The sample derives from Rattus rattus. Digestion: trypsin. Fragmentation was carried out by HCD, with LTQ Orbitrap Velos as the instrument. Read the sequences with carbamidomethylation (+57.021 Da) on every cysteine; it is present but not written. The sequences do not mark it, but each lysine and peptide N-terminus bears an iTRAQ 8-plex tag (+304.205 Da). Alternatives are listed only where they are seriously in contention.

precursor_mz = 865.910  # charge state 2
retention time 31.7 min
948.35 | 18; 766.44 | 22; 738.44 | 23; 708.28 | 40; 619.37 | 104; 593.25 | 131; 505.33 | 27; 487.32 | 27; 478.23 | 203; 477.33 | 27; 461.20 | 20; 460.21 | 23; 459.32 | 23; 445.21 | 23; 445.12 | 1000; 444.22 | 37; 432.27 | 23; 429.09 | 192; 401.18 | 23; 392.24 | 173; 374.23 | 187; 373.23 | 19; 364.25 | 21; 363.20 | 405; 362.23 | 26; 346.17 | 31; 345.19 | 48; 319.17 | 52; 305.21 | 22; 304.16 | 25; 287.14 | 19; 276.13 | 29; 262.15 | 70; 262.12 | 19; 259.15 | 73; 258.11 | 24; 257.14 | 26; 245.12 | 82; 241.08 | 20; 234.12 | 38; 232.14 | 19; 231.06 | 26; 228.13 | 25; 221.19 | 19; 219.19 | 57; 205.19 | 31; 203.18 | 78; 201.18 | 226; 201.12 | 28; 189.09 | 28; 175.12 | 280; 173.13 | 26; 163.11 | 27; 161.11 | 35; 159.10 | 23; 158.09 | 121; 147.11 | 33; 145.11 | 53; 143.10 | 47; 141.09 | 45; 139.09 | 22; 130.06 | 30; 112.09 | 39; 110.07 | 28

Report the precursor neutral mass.
1729.805 Da, which is the difference m/z − 1.00728 multiplied by 2.

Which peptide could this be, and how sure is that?
SLNFQEDDDTSR 0.99

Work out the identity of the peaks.
363.20 is y_3, 175.12 is y_1, 478.23 is y_4, 392.24 is b_1, 593.25 is y_5, 158.09 is y_1-NH3, 619.37 is b_3, 245.12 is y_2-NH3, 262.15 is y_2, 345.19 is y_3-H2O, 708.28 is y_6, 112.09 is imm. R-NH3, 346.17 is y_3-NH3, 477.33 is a_2, 487.32 is b_2-H2O, 505.33 is b_2, 738.44 is a_4, 460.21 is y_4-H2O, 766.44 is b_4, 305.21 is whole tag, 364.25 is a_1, 461.20 is y_4-NH3, 948.35 is y_8-NH3

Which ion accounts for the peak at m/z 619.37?
m/z 619.37: b_3, the first 3 residues (SLN), charge 1+.

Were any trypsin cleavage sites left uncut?
It has none.